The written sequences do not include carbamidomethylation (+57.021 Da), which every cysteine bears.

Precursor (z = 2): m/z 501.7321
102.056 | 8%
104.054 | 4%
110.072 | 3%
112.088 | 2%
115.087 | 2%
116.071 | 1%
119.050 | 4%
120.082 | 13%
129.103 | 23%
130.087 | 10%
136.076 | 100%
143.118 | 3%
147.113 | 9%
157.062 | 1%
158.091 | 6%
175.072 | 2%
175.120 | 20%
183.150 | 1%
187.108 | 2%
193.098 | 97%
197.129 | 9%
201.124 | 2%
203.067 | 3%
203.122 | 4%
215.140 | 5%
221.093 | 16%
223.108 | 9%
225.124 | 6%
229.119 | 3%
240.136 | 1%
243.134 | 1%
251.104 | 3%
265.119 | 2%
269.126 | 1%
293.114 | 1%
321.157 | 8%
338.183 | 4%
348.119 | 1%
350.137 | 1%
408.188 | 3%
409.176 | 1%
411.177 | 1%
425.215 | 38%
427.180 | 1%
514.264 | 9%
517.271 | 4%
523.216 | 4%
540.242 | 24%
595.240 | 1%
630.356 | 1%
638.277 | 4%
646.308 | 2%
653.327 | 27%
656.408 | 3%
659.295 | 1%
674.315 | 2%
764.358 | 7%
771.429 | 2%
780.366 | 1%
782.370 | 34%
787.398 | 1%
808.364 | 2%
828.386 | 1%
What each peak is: {"136.076": "immonium Y", "193.098": "a2", "425.215": "y3", "782.370": "y6", "653.327": "y5", "540.242": "y4", "175.120": "y1", "221.093": "b2", "223.108": "internal SY-28", "102.056": "immonium E", "321.157": "y2-17", "764.358": "y6-18", "158.091": "y1-17", "225.124": "internal EL-18", "215.140": "internal EL-28", "523.216": "y4-17", "338.183": "y2", "408.188": "y3-17", "229.119": "internal LD", "203.067": "internal DS", "251.104": "internal SY", "112.088": "immonium R-17", "201.124": "internal LD-28", "175.072": "internal DS-28", "265.119": "internal YE-28", "350.137": "b3", "243.134": "internal EL", "293.114": "internal YE"}
Proposed sequence: GYELDSYR
Confidence: 99%
Other possibilities: none close
Mods: none; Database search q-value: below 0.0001; Order taken from the database: G1-Y2

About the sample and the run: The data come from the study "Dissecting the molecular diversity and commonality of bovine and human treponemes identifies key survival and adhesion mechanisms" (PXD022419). Conditions of this sample: material: cell pellet. Proteins were proteolysed with trypsin. Spectrometer: Q Exactive.